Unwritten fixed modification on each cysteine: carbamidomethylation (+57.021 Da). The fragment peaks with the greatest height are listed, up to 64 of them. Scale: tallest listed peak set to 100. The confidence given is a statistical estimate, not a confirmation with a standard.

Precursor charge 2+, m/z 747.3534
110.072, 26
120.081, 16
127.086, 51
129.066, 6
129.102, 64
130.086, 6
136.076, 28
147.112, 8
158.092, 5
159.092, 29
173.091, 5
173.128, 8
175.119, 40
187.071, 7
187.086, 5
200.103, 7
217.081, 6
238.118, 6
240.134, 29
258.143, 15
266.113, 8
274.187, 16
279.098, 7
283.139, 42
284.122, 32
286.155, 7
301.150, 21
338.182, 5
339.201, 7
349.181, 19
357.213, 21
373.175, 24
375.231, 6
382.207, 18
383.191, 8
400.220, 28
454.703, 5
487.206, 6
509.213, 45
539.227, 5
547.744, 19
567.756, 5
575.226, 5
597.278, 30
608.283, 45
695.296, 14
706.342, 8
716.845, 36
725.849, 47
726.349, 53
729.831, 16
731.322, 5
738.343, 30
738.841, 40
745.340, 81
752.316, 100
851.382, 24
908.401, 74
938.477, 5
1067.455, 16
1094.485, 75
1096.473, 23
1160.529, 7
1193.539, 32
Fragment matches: Imm-H = 110.07, Imm-Y = 136.08, y_1-NH3+ = 158.09, Imm-W = 159.09, y_1+ = 175.12, b_2-H2O+ = 283.14, b_2-NH3+ = 284.12, int. VW = 286.16, b_2+ = 301.15, y_3+ = 349.18, y_6++ = 373.18, b_3-H2O+ = 382.21, b_3-NH3+ = 383.19, b_3+ = 400.22, y_7++ = 454.70, int. WYH = 487.21, y_4+ = 509.21, y_8-NH3++ = 539.23, y_8++ = 547.74, y_9++ = 597.28, y_5+ = 608.28, p-H2O++ = 738.34, p-NH3++ = 738.84, y_6+ = 745.34, y_7+ = 908.40, y_8+ = 1094.49, y_9+ = 1193.54
Peptide candidates:
#1 (carb)-EKVWYHVCSSR (confident)
Modified residues: carbamylation on the N-terminus | Theoretical neutral mass: 1492.6881 Da | Precursor error: +2.8 ppm | Source protein: ATP-dependent RNA helicase DDX1 (DDX1, Q92499) | Position in protein: 624-634 | Neutral mass: 1492.692 Da | Residues the ladder does not order: E1-K2

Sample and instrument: The sample was taken from Homo sapiens. The sample: strain: LoVo. Enzyme used for proteolysis: trypsin. Precursor fragmentation: HCD.